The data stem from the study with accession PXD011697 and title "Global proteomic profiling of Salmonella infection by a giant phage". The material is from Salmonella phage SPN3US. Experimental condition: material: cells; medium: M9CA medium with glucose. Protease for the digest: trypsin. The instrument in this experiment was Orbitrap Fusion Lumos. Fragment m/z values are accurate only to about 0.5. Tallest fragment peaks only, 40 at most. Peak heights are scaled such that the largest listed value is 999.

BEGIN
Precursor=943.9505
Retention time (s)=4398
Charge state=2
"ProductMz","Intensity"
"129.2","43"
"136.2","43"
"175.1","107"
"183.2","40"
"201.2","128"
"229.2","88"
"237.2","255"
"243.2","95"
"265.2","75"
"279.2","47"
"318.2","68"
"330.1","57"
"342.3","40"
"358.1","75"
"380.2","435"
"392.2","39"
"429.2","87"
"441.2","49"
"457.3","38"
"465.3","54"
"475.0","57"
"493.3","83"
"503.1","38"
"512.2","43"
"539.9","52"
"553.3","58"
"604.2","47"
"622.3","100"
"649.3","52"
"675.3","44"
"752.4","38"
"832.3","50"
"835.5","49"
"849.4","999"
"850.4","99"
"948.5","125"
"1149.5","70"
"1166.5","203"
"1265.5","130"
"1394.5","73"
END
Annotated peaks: 136.2 immonium Y, 175.1 y1, 237.2 a2, 265.2 b2, 380.2 b3, 465.3 a4, 475.0 y8^2, 493.3 b4, 553.3 y4, 604.2 b5-H2O, 622.3 b5, 752.4 y6, 832.3 y7-NH3, 849.4 y7, 850.4 y7+i, 948.5 y8, 1149.5 y9-NH3, 1166.5 y9, 1265.5 y10, 1394.5 y11
Ranked matches:
  TYDLEVW[+31.9898]VPAQNTYR (probable, 90%)
Mods: dioxidation on W7 | Formula: C85H123N21O28 | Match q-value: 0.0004